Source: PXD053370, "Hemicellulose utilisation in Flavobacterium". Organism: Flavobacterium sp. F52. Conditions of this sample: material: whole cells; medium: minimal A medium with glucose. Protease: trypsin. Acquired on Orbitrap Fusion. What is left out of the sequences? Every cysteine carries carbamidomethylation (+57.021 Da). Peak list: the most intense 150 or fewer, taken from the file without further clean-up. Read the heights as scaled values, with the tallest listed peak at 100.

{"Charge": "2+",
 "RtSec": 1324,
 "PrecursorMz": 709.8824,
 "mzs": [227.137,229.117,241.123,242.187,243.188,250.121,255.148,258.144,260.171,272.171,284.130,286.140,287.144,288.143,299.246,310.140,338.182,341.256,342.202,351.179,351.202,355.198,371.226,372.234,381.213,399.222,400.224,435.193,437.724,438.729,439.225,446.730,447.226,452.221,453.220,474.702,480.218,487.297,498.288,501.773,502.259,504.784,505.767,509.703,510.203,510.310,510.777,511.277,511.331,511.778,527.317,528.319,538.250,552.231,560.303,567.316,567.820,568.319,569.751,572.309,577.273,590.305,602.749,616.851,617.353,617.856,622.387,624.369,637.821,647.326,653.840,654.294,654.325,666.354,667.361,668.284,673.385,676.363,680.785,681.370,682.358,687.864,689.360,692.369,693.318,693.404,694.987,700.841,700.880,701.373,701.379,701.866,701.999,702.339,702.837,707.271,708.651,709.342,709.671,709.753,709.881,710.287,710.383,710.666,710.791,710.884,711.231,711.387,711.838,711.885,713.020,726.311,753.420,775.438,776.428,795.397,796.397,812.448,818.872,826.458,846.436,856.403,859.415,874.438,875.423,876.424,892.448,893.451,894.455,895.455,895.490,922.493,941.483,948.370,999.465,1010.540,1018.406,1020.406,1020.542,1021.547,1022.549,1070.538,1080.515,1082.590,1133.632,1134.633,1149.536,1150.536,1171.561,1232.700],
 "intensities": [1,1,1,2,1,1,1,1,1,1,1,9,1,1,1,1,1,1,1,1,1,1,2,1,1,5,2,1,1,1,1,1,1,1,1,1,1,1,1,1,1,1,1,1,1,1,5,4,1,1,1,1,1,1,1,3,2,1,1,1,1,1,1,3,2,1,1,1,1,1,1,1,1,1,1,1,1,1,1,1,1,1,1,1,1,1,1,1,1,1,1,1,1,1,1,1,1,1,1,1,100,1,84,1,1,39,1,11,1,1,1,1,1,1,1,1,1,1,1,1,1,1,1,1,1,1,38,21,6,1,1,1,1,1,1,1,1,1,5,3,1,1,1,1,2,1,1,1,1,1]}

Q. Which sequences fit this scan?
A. GEVLKPETINYR
Certainty: 0.99

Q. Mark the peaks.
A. 338.18 -> y(2), 452.22 -> y(3), 666.35 -> y(5), 795.40 -> y(6), 892.45 -> y(7), 446.73 -> y(7)²⁺, 1020.54 -> y(8), 510.78 -> y(8)²⁺, 1133.63 -> y(9), 567.32 -> y(9)²⁺, 1232.70 -> y(10), 616.85 -> y(10)²⁺, 681.37 -> y(11)²⁺, 286.14 -> b(3), 399.22 -> b(4), 527.32 -> b(5), 624.37 -> b(6), 435.19 -> y(3)-NH3, 874.44 -> y(7)-H2O, 875.42 -> y(7)-NH3, 437.72 -> y(7)-H2O²⁺, 501.77 -> y(8)-H2O²⁺, 502.26 -> y(8)-NH3²⁺, 381.21 -> b(4)-H2O, 258.14 -> a(3), 371.23 -> a(4), 700.88 -> parent-H2O²⁺, 701.37 -> parent-NH3²⁺, 709.88 -> parent²⁺, 229.12 -> internal EV, 242.19 -> internal LK, 341.26 -> internal VLK, 342.20 -> internal EVL, 355.20 -> internal KPE, 287.14 -> b(3) M+1, 400.22 -> b(4) M+1, 453.22 -> y(3) M+1, 511.28 -> y(8)²⁺ M+1, 511.78 -> y(8)²⁺ M+2, 528.32 -> b(5) M+1, 567.82 -> y(9)²⁺ M+1, 568.32 -> y(9)²⁺ M+2, 617.35 -> y(10)²⁺ M+1, 617.86 -> y(10)²⁺ M+2, 667.36 -> y(5) M+1, 701.38 -> parent-H2O²⁺ M+1, 710.38 -> parent²⁺ M+1, 710.88 -> parent²⁺ M+2, 711.39 -> parent²⁺ M+3, 796.40 -> y(6) M+1, 876.42 -> y(7)-NH3 M+1, 893.45 -> y(7) M+1, 894.46 -> y(7) M+2, 895.46 -> y(7) M+3, 1021.55 -> y(8) M+1, 1022.55 -> y(8) M+2, 1134.63 -> y(9) M+1